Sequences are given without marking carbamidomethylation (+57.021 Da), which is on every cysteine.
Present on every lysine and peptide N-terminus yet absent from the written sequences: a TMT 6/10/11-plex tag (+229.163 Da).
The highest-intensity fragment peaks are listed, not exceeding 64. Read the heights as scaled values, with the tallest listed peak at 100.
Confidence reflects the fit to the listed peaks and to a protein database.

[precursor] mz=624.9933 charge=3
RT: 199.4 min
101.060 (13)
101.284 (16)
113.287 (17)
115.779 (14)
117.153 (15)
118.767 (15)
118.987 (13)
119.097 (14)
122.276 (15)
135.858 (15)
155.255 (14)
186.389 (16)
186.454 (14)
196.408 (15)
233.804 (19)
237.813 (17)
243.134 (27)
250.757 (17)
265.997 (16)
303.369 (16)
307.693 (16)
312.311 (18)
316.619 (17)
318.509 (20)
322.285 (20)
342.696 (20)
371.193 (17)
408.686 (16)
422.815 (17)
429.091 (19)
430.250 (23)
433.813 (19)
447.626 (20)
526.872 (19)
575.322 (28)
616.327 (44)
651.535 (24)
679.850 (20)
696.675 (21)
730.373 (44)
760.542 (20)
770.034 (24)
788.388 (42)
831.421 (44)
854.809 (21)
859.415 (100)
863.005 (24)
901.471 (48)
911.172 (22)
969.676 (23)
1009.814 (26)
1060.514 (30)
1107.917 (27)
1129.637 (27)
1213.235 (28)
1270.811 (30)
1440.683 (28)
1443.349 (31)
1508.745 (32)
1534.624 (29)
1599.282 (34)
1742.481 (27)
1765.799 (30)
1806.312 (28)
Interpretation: EAWNELLEQIENR, 99%
Error: +0.0 ppm; Share of listed intensity explained: 23%; Bond coverage: 6 of 12; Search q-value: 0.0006; Observed mass: 1871.958 Da
Peak identities:
101.060 (13) <none>
101.284 (16) <none>
113.287 (17) <none>
115.779 (14) <none>
117.153 (15) <none>
118.767 (15) <none>
118.987 (13) <none>
119.097 (14) <none>
122.276 (15) <none>
135.858 (15) <none>
155.255 (14) <none>
186.389 (16) <none>
186.454 (14) <none>
196.408 (15) <none>
233.804 (19) <none>
237.813 (17) <none>
243.134 (27) <none>
250.757 (17) <none>
265.997 (16) <none>
303.369 (16) <none>
307.693 (16) <none>
312.311 (18) <none>
316.619 (17) <none>
318.509 (20) <none>
322.285 (20) <none>
342.696 (20) <none>
371.193 (17) <none>
408.686 (16) <none>
422.815 (17) <none>
429.091 (19) <none>
430.250 (23) <b2>
433.813 (19) <none>
447.626 (20) <none>
526.872 (19) <none>
575.322 (28) <none>
616.327 (44) <b3>
651.535 (24) <none>
679.850 (20) <none>
696.675 (21) <none>
730.373 (44) <b4>
760.542 (20) <none>
770.034 (24) <none>
788.388 (42) <y6>
831.421 (44) <a5>
854.809 (21) <none>
859.415 (100) <b5>
863.005 (24) <none>
901.471 (48) <y7>
911.172 (22) <none>
969.676 (23) <none>
1009.814 (26) <none>
1060.514 (30) <none>
1107.917 (27) <none>
1129.637 (27) <none>
1213.235 (28) <none>
1270.811 (30) <none>
1440.683 (28) <none>
1443.349 (31) <none>
1508.745 (32) <none>
1534.624 (29) <none>
1599.282 (34) <none>
1742.481 (27) <none>
1765.799 (30) <none>
1806.312 (28) <none>

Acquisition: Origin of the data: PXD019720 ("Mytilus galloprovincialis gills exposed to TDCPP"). Biological source: Mytilus galloprovincialis. Conditions of this sample: run type: fraction series; material: gills; mixed conditions: control, solvent control (acetone) and TDCPP 10 µg/L at 7 and 28 days; extract: high pH reversed-phase peptide fraction; fraction: fraction 4. Proteins were cut into peptides with trypsin. Acquisition was done on LTQ Orbitrap Elite.